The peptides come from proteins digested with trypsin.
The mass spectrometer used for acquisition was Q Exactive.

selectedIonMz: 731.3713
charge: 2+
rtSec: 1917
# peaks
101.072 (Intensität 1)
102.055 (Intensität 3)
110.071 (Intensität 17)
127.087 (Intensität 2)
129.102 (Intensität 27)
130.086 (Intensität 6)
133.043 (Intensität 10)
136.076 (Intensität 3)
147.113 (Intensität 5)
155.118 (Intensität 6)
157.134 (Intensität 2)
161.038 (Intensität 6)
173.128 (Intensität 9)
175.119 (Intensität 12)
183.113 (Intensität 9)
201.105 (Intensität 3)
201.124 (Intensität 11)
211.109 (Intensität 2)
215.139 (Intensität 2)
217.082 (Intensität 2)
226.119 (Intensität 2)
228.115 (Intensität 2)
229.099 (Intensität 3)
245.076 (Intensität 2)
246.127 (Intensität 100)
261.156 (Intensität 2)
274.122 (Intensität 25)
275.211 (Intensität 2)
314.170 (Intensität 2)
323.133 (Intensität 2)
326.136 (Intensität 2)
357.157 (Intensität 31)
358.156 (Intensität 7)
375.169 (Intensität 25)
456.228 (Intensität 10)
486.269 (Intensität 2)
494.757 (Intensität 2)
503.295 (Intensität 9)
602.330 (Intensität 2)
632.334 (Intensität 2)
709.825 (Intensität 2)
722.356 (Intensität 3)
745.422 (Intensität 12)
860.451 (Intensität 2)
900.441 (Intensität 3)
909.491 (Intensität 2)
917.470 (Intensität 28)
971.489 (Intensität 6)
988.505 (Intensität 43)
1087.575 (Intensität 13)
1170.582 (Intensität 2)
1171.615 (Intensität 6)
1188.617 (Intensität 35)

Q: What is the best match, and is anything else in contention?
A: C[Carbamidomethyl]ITVAGDLENNKK
ID confidence: 99%
Alternatives: none found

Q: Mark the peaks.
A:
102.06  imm. E
129.10  y1-18
130.09  y1-17
133.04  a1
147.11  y1
173.13  int(TV-28)
183.11  int(TV-18)
201.12  int(TV)
215.14  int(IT)
246.13  a2
274.12  b2
275.21  y2
357.16  b3-18
375.17  b3
456.23  b4-18
486.27  y4-17
494.76  y9(2+)
503.30  y4
632.33  y5
745.42  y6
860.45  y7
900.44  y8-17
917.47  y8
971.49  y9-17
988.51  y9
1087.58  y10
1188.62  y11